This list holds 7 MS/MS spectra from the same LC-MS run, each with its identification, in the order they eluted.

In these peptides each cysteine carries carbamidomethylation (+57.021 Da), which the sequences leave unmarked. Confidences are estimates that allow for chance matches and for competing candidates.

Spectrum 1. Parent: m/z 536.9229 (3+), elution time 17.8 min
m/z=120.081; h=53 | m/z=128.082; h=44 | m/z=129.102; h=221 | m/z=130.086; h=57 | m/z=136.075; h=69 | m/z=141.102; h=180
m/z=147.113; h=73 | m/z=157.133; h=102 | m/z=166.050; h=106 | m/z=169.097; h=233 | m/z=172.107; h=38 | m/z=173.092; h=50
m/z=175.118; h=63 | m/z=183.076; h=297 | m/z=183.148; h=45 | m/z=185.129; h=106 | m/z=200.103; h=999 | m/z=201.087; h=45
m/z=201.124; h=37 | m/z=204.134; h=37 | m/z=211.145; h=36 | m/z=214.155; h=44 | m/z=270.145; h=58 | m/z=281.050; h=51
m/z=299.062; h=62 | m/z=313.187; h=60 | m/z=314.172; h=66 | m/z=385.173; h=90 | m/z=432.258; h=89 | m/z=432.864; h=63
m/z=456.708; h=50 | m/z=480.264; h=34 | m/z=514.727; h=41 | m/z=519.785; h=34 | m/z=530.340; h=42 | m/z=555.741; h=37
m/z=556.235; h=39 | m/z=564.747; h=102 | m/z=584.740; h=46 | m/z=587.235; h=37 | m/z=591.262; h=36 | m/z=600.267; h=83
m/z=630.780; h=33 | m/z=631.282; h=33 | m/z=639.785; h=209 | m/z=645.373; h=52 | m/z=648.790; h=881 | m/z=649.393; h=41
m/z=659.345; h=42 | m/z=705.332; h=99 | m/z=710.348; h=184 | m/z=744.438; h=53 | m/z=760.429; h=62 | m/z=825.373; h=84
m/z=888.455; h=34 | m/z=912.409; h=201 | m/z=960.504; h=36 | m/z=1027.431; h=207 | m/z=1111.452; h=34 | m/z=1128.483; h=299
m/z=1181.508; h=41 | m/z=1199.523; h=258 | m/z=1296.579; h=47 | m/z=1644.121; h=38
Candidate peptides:
- AQIPATDSDYDREK (confident)
PTMs: none; Chemical formula: C67H105N19O27; Explained intensity: 80%; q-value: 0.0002
What each peak is: {"y1-H2O": 129.102, "y1-NH3": 130.086, "immonium Y": 136.075, "int PA-CO": 141.102, "y1": 147.113, "int PA": 169.097, "a2": 172.107, "int AT": 173.092, "b2-NH3": 183.076, "int IP-CO": 183.148, "b2": 200.103, "int IP": 211.145, "int PAT": 270.145, "b3": 313.187, "int PATD": 385.173, "y3": 432.258, "y11+++": 432.864, "y7++": 456.708, "y9-H2O++": 555.741, "y9-NH3++": 556.235, "y9++": 564.747, "int PATDSD": 587.235, "y10-H2O++": 591.262, "y10++": 600.267, "y11-H2O++": 639.785, "y11++": 648.790, "y12++": 705.332, "y5": 710.348, "y6": 825.373, "y7": 912.409, "y8": 1027.431, "y9-NH3": 1111.452, "y9": 1128.483, "y10-H2O": 1181.508, "y10": 1199.523, "y11": 1296.579}

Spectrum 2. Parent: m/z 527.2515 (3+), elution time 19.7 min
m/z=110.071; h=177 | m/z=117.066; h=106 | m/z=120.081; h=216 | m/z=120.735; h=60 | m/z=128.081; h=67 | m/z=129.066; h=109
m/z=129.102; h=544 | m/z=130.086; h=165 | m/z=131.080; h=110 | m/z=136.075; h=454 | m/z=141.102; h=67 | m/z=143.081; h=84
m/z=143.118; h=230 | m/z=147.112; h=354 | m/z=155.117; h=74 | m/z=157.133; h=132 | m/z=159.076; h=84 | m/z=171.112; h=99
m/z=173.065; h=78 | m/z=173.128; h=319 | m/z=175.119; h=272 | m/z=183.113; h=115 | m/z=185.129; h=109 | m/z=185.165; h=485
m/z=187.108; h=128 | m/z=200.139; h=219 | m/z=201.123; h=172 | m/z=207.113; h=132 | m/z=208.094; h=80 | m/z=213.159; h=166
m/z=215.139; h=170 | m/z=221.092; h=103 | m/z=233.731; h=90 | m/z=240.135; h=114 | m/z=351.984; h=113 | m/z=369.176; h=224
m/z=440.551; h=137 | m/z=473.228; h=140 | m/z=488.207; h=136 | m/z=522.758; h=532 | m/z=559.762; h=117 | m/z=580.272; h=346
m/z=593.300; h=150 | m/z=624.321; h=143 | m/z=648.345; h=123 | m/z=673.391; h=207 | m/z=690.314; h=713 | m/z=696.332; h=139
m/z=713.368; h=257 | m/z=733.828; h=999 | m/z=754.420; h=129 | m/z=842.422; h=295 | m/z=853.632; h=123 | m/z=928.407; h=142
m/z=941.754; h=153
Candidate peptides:
- LSGYDVAEDDRPSR (fairly confident)
PTMs: none; Chemical formula: C65H102N20O26; Explained intensity: 39%; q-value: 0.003
What each peak is: {"immonium Y": 136.075, "a2": 173.128, "y1": 175.119, "b2-H2O": 183.113, "b2": 201.123, "b3-H2O": 240.135, "y8++": 473.228, "y9++": 522.758, "y10++": 580.272, "y12++": 690.314, "y13++": 733.828, "y8-NH3": 928.407}

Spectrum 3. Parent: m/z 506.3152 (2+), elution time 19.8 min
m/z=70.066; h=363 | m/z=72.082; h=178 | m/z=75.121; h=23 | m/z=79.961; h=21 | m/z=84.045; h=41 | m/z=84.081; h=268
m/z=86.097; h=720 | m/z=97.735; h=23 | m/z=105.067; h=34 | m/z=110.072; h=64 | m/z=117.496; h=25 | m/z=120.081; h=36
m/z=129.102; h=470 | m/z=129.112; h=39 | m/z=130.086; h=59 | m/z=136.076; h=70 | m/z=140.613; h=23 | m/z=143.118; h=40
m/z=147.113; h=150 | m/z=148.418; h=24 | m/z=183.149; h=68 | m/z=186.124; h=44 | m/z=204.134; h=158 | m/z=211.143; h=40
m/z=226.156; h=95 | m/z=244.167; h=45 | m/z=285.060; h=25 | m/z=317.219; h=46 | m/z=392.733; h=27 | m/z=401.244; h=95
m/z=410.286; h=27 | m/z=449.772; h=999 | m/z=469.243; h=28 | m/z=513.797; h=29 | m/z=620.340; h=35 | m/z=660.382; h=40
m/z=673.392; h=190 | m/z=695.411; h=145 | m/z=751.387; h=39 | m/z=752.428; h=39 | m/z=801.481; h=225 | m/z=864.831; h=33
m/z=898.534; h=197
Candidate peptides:
- IPKENLLGK (confident)
PTMs: none; Chemical formula: C46H82N12O13; Explained intensity: 83%; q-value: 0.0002
What each peak is: {"immonium P": 70.066, "immonium E-H2O": 84.045, "immonium K-NH3": 84.081, "immonium L/I": 86.097, "y1-H2O": 129.102, "y1-NH3": 130.086, "y1": 147.113, "a2": 183.149, "y2-H2O": 186.124, "y2": 204.134, "b2": 211.143, "int PK": 226.156, "y3": 317.219, "y7-NH3++": 392.733, "y7++": 401.244, "y8++": 449.772, "int PKEN": 469.243, "y6": 673.392, "b6": 695.411, "y7": 801.481, "y8": 898.534}

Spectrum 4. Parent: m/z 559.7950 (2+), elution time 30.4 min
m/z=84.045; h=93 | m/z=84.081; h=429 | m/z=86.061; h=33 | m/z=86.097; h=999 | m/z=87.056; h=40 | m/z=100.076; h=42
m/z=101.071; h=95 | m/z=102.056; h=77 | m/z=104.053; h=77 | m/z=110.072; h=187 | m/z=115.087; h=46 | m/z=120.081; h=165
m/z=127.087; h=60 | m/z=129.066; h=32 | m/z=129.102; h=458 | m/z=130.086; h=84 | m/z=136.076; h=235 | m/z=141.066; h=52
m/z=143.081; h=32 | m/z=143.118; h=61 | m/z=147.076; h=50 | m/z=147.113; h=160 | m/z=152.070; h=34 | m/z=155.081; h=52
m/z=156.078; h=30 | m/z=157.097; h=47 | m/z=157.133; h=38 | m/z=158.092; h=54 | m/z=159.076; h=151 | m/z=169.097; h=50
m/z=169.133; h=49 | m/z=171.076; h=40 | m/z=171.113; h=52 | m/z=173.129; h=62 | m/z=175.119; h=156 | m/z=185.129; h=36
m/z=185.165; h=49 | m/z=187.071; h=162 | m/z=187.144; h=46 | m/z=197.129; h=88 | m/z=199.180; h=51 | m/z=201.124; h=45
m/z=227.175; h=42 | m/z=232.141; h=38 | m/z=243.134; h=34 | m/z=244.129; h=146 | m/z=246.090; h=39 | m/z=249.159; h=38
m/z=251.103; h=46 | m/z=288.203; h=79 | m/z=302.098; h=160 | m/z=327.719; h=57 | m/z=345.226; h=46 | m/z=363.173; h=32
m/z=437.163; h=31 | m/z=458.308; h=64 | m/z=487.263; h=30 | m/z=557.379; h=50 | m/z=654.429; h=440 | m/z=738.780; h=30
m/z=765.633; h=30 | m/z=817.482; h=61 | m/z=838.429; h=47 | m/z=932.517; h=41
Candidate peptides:
- GEDYPVIIGR (confident)
PTMs: none; Chemical formula: C50H79N13O16; Explained intensity: 50%; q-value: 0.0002
What each peak is: {"immonium E-H2O": 84.045, "immonium L/I": 86.097, "immonium E": 102.056, "immonium Y": 136.076, "int IG-CO": 143.118, "y1-NH3": 158.092, "a2": 159.076, "int PV-CO": 169.133, "int IG": 171.113, "y1": 175.119, "b2": 187.071, "int PV": 197.129, "int II-CO": 199.180, "int II": 227.175, "y2": 232.141, "b3": 302.098, "y6++": 327.719, "y3": 345.226, "y4": 458.308, "y5": 557.379, "y6": 654.429, "y8": 932.517}

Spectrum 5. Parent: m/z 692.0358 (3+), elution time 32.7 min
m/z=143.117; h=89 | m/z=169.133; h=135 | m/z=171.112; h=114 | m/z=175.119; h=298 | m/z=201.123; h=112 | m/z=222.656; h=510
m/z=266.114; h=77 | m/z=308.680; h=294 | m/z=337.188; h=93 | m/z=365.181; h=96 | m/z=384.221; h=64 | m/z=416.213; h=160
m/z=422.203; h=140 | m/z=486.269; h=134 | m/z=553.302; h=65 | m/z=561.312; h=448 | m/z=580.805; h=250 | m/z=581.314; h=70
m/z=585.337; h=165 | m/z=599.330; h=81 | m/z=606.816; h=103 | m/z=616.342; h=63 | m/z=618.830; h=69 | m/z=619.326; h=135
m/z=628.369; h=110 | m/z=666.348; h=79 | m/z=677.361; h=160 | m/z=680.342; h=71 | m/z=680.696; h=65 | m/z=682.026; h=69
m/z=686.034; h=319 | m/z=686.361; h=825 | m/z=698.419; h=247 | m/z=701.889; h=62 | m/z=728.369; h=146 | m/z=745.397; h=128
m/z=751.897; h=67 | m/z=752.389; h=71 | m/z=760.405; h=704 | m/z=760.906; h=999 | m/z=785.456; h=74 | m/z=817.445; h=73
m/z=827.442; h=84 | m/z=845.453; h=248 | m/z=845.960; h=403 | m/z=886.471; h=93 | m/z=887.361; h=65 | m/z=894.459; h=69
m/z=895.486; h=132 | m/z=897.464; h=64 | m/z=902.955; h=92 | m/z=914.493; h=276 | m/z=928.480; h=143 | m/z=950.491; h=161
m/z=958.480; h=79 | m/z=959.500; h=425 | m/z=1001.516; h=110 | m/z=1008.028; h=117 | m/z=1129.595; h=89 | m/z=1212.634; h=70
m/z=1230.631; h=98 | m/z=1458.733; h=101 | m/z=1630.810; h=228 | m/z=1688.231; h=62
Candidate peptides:
- RISEVISESQTVEGDLRR (confident)
PTMs: none; Chemical formula: C85H148N28O32; Explained intensity: 52%; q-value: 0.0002
What each peak is: {"y1": 175.119, "int IS": 201.123, "y3++": 222.656, "y5++": 308.680, "b7-H2O++": 384.221, "int SQTV": 416.213, "b4": 486.269, "y10++": 580.805, "b5": 585.337, "y5-NH3": 599.330, "b11-H2O++": 606.816, "parent-H2O+++": 686.034, "parent-NH3+++": 686.361, "b6": 698.419, "y6-NH3": 728.369, "y6": 745.397, "b7": 785.456, "y7-NH3": 827.442, "b8-NH3": 897.464, "y16++": 902.955, "b8": 914.493, "y8-NH3": 928.480, "b17++": 950.491, "y17++": 959.500, "b9": 1001.516, "b10": 1129.595, "b11-H2O": 1212.634, "b11": 1230.631, "b13": 1458.733, "b15": 1630.810}

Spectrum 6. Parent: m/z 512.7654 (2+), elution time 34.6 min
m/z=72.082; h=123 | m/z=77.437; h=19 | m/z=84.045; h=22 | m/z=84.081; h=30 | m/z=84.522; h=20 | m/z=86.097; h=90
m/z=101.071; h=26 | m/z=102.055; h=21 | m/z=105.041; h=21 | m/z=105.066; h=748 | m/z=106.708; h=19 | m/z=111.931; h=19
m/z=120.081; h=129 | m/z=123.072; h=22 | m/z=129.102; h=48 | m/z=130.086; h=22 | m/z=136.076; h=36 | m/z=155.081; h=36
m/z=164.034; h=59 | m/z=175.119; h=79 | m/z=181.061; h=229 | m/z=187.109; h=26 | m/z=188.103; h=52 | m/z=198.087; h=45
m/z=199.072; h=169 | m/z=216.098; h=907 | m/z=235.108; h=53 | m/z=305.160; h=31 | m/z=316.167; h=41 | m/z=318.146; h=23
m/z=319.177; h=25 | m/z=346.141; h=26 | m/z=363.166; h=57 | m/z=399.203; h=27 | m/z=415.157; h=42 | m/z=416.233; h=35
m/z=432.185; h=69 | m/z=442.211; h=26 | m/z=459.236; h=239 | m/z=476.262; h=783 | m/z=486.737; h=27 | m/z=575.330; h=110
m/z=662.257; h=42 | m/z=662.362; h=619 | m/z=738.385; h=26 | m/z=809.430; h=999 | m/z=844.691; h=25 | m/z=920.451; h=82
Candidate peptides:
- SQFSVPGFR (confident)
PTMs: none; Chemical formula: C47H69N13O13; Explained intensity: 72%; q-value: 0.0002
What each peak is: {"immonium V": 72.082, "immonium Q-NH3": 84.045, "immonium Q": 101.071, "immonium F": 120.081, "int PG": 155.081, "y1": 175.119, "int SV": 187.109, "a2": 188.103, "b2-H2O": 198.087, "b2-NH3": 199.072, "b2": 216.098, "int FS": 235.108, "y2-NH3": 305.160, "b3-NH3": 346.141, "b3": 363.166, "b4-H2O": 432.185, "y4-NH3": 459.236, "y4": 476.262, "y5": 575.330, "y6": 662.362, "y7": 809.430}

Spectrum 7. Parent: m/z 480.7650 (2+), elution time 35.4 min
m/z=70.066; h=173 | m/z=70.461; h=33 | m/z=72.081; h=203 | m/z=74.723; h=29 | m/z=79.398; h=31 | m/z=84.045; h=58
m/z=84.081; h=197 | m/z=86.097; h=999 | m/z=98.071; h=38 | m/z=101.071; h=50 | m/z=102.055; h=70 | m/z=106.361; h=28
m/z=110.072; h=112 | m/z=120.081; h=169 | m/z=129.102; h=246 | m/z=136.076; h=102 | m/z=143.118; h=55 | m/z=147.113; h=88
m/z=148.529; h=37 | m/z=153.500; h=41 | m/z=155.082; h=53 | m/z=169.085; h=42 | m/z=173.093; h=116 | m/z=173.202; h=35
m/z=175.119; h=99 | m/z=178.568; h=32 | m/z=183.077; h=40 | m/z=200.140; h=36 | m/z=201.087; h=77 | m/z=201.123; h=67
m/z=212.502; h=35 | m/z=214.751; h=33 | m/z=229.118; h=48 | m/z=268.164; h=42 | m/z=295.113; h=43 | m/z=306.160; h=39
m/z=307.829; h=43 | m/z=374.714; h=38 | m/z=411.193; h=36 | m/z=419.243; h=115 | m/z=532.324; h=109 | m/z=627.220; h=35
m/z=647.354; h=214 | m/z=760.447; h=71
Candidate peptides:
- EALDIIMR (confident)
PTMs: none; Chemical formula: C41H73N11O13S; Explained intensity: 50%; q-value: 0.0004
What each peak is: {"immonium E-H2O": 84.045, "immonium L/I": 86.097, "a1": 102.055, "a2": 173.093, "y1": 175.119, "b2-H2O": 183.077, "b2": 201.087, "int LD-CO": 201.123, "int LD": 229.118, "y2": 306.160, "y3": 419.243, "y4": 532.324, "y5": 647.354, "y6": 760.447}

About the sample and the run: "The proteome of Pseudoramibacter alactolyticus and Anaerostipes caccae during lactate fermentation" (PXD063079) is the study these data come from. The study's record names Anaerostipes caccae and Pseudoramibacter alactolyticus. Mid-exponential cell pellets lysed by bead beating in deoxycholate/B-PER, TCA precipitation, reduction/alkylation, trypsin digestion, C18 tip cleanup; label-free nanoLC-MS/MS on Q Exactive, C18, positive mode, Top10 DDA. Recorded for this sample: material: cells; time: mid-exponential phase. For digestion, trypsin was used. Fragmentation: HCD; instrument: Q Exactive.